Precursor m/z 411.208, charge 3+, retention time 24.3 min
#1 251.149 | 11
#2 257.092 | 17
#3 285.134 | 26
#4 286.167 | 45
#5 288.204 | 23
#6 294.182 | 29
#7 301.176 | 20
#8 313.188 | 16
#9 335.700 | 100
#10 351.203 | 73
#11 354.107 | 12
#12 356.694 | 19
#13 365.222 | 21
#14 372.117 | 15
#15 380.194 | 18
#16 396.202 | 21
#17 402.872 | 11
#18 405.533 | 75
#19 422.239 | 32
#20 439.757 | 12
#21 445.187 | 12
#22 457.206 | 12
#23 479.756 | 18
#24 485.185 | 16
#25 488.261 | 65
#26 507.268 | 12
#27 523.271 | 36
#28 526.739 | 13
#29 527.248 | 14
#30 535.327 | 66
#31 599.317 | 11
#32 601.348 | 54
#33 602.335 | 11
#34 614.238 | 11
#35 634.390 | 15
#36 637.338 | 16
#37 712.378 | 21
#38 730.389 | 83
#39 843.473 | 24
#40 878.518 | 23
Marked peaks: 351.203 is y3, 488.261 is y4, 601.348 is y5, 301.176 is y5++, 730.389 is y6, 843.473 is y7, 422.239 is y7++, 479.756 is y8++, 523.271 is y9++, 712.378 is y6-H2O, 356.694 is y6-H2O++, 405.533 is parent-NH3+++, 251.149 is int(LH), 285.134 is int(HF), 380.194 is int(ELH)
Peptide call: WSDIELHFGK
Estimated probability: 99%
Elemental formula: C58H82N14O16 | Theoretical neutral mass: 1230.6033 Da | Explained intensity: 51% | Cleavages seen: 7 of 9 | Protein match: Glyoxalase (BHS09_10515, A0AAE6FY78) | Location: 55-64 | Organism: Myxococcus xanthus | Precursor neutral mass: 1230.602 Da | Residues whose order the peaks leave open: F8-K10

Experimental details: This one is from Myxococcus xanthus. Sample details: material: cells; treatment: biotin 100 µM and cephalexin 35 µg/ml; time: 4 h; medium: 1% CTT liquid medium; extract: streptavidin enrichment of biotinylated proteins, on-bead tryptic digest. The sample was digested using trypsin. Data were collected with HCD fragmentation on Orbitrap Exploris 480.